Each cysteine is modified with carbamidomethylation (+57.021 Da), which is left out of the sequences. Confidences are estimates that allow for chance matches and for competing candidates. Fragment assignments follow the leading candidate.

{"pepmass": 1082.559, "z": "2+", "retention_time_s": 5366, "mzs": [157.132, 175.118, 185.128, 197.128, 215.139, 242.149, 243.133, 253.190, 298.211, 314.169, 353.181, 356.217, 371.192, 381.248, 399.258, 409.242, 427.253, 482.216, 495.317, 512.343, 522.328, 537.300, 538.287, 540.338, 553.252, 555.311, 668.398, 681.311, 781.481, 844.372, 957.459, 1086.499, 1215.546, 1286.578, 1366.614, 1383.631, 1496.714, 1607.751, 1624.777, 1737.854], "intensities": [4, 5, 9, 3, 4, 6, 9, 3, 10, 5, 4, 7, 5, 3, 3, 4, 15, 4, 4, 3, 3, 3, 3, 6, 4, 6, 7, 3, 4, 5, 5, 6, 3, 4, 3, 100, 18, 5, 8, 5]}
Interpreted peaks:
  175.118 y1
  482.216 y3
  553.252 y4
  681.311 y5
  844.372 y6
  957.459 y7
  1086.499 y8
  1215.546 y9
  1286.578 y10
  1383.631 y11
  1496.714 y12
  1624.777 y13
  1737.854 y14
  185.128 b2
  298.211 b3
  427.253 b4
  540.338 b5
  668.398 b6
  781.481 b7
  1366.614 y11-NH3
  1607.751 y13-NH3
  409.242 b4-H2O
  522.328 b5-H2O
  157.132 a2
  399.258 a4
  512.343 a5
  215.139 int LE-CO
  242.149 int LQ
  243.133 int LE
  353.181 int ELQ-H2O
  356.217 int LLE
  371.192 int ELQ
Possible sequences: {"ALLELQLPAEELYQAFCR": "very high, 99%"}
Theoretical neutral mass: 2163.1034 Da | Share of listed intensity explained: 91% | Bond coverage: 15 of 17 | Protein: Tr-type G domain-containing protein (PTTT1_LOCUS10886, A0A8J9X1A3) | Position in protein: 71-88 | Organism: Phaeodactylum tricornutum | Order not fixed by the main ion series: A1-L2, F16-C17

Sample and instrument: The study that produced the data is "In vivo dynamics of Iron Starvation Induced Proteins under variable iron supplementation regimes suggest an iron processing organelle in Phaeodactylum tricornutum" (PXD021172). The sample analysed here came from Phaeodactylum tricornutum. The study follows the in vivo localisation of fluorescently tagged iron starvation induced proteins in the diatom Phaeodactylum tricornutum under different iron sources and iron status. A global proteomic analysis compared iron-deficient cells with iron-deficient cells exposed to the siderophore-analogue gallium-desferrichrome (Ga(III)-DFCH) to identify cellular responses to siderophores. Experimental condition: material: cells. Cleavage enzyme: trypsin. Spectra were acquired on Q Exactive Plus.